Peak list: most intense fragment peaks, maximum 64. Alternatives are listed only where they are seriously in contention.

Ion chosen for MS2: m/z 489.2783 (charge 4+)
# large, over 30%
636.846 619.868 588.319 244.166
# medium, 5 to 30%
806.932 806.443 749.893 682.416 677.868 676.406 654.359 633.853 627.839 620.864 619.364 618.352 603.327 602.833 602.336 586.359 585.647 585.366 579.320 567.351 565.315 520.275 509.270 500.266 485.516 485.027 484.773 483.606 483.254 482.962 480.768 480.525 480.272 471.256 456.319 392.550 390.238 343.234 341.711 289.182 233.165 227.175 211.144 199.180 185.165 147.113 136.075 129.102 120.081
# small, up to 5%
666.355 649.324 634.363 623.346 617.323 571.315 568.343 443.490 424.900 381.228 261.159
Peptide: TPRGVLLHWDPPELVPK
Confidence: 99%
Modifications: none
Elemental formula: C92H144N24O23
Precursor mass error: +0.2 ppm
Cleavages seen: 8 of 16
Stretches of unproven order: P2-D10
Peak labels: 129.102 (y1-H2O) | 147.113 (y1) | 199.180 (internal-LL-CO) | 227.175 (internal-LL) | 244.166 (y2) | 341.711 (y6^2) | 343.234 (y3) | 381.228 (y7-H2O^2) | 390.238 (y7^2) | 392.550 (b10^3) | 424.900 (b11^3) | 456.319 (y4) | 484.773 (precursor-H2O^4) | 485.027 (precursor-NH3^4) | 500.266 (b13^3) | 567.351 (y5-H2O) | 579.320 (b10-H2O^2) | 585.366 (y5) | 588.319 (b10^2) | 603.327 (b16^3) | 618.352 (y16^3) | 627.839 (b11-H2O^2) | 636.846 (b11^2) | 682.416 (y6) | 749.893 (b13^2) | 806.443 (b14^2)

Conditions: The sample: run type: standard. Fragmented using HCD. Material: synthetic peptides.